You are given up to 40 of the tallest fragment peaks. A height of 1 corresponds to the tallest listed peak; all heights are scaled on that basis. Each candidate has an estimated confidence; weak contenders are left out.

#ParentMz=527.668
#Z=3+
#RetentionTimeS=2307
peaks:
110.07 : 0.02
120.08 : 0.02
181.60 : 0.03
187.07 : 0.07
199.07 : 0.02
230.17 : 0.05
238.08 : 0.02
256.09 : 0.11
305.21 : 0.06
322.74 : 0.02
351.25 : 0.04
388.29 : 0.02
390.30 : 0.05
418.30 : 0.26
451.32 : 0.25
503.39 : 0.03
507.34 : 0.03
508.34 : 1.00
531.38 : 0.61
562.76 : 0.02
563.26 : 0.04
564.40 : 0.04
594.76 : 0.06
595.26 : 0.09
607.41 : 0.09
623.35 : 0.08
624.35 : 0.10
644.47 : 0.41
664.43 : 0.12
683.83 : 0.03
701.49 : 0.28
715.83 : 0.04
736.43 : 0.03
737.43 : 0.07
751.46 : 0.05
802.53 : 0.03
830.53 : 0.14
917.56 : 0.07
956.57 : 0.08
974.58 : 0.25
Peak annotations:
  451.32 y_1 +K[+304.2071]
  508.34 y_2 +G
  607.41 y_3 +V
  664.43 y_4 +G
  751.46 y_5 +S
  418.30 b_1 +[+304.2071]-L
  531.38 b_2 +I
  644.47 b_3 +I
  701.49 b_4 +G
  830.53 b_5 +E
  917.56 b_6 +S
  974.58 b_7 +G
  956.57 b_7-18
  390.30 a_1
  503.39 a_2
  802.53 a_5
  187.07 internal GE
  305.21 intact tag
Best match: [+304.2071]-LIIGESGVGK[+304.2071]
Probability: 0.99
Modifications: a TMTpro tag on the N-terminus and a TMTpro tag on K10
Chemical formula: C59[13C]14H127N13[15N]4O20
Calculated monoisotopic mass: 1579.9794 Da
Cleavages seen: 9 of 9
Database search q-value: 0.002
Protein: Ras-related protein Rab-18 (Rab18, P35293)
Precursor neutral mass: 1579.982 Da
Cleavage: one end was not made by the enzyme

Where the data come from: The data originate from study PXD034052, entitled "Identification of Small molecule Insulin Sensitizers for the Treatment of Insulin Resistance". The sample is from Mus musculus. Sample details: multiplex: pooled TMTpro-16plex channels of mixed experimental conditions. The protease here was trypsin. Fragmentation: HCD; instrument: Orbitrap Eclipse.